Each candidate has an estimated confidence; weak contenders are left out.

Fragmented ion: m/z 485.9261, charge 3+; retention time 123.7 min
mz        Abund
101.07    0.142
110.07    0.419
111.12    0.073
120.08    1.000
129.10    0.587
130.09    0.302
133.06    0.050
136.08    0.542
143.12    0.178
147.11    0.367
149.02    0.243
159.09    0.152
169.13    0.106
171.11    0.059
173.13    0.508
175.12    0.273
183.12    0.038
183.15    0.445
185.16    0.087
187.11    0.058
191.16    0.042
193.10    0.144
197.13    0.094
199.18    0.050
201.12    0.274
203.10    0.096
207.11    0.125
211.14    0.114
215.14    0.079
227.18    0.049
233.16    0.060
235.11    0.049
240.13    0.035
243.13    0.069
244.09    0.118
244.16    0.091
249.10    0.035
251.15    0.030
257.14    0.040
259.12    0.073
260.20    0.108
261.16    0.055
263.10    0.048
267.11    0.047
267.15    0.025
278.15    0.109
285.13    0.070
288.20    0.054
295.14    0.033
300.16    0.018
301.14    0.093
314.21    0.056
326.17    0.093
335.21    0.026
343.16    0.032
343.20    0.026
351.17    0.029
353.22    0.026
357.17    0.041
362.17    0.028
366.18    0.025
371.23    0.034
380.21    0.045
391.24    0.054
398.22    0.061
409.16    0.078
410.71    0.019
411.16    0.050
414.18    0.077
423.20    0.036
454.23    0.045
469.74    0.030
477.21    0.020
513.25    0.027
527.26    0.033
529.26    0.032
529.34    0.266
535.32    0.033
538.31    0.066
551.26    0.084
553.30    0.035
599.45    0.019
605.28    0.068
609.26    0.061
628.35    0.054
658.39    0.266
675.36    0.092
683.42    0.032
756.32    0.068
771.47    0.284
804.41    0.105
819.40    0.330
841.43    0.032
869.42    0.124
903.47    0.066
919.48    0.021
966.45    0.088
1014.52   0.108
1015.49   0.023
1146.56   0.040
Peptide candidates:
#1 VPIDQVEHFLMK	0.99
Modifications: none
Theoretical neutral mass: 1454.7592 Da
Precursor mass error: -1.9 ppm
Bond coverage: 8 of 11
Protein match: 26S proteasome non-ATPase regulatory subunit 13 (C4QP66)
Residues: 314-325
Species: Schistosoma mansoni
Residues the ladder does not order: V1-P2, D4-Q5, H8-F9
Identified fragments: y1 = 147.11 | y2 = 278.15 | y3 = 391.24 | y5 = 675.36 | y6 = 804.41 | y7 = 903.47 | y9 = 1146.56 | b2 = 197.13 | b5 = 553.30 | y1-H2O = 129.10 | y1-NH3 = 130.09 | y8-NH3 = 1014.52 | a2 = 169.13 | int PID = 326.17 | int DQV = 343.16 | int IDQ = 357.17 | int VEH = 366.18 | int HFL = 398.22 | int EHF = 414.18 | int PIDQ = 454.23 | int VEHF = 513.25 | int EHFL = 527.26 | imm H = 110.07 | imm F = 120.08

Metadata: Species: Schistosoma mansoni. Conditions of this sample: material: male head; time: adult, 45 days after mouse infection; sex: male. Digestion of the proteins employed trypsin.